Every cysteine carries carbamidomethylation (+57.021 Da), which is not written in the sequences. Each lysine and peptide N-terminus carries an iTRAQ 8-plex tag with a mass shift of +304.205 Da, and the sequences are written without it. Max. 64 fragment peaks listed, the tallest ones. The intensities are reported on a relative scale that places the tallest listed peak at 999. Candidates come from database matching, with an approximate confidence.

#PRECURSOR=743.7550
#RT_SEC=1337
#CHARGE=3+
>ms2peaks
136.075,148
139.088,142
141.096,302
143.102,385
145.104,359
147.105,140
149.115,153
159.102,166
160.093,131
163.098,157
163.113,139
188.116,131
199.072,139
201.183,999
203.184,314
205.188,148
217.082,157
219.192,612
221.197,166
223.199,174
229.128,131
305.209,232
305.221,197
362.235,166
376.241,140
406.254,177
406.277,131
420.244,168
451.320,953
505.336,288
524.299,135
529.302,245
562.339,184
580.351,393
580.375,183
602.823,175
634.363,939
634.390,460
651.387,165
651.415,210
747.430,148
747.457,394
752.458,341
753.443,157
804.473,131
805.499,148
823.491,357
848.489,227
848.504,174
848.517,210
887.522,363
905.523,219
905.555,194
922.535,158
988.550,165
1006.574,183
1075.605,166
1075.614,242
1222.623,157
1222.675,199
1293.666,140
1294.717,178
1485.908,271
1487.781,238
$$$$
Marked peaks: 451.320 = y1 +K; 580.351 = y2 +E; 651.387 = y3 +A; 752.458 = y4 +T; 823.491 = y5 +A; 406.254 = b1 +T; 505.336 = b2 +V; 634.363 = b3 +E; 747.457 = b4 +L; 848.504 = b5 +T; 905.523 = b6 +G; 1006.574 = b7 +T; 1222.623 = b9 +SE; 1293.666 = b10 +A; 887.522 = b6-H2O; 988.550 = b7-H2O; 1075.605 = b8-H2O
Candidates, best first:
  TVELTGTSEAIATAEK (99%)
Mods: only the fixed ones | Explained intensity: 35% | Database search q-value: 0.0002 | Observed mass: 2228.243 Da | Order taken from the database: S8-E9

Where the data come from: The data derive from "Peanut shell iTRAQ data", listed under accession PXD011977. This sample is of Arachis hypogaea origin. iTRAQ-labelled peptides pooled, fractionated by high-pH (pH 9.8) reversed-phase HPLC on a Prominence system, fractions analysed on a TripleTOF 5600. Sample conditions: run type: fraction series; material: shell; extract: high-pH reversed-phase peptide fraction; itraq channels: mixed treatment conditions. The proteins had been digested by trypsin. MS/MS acquired on TripleTOF 5600.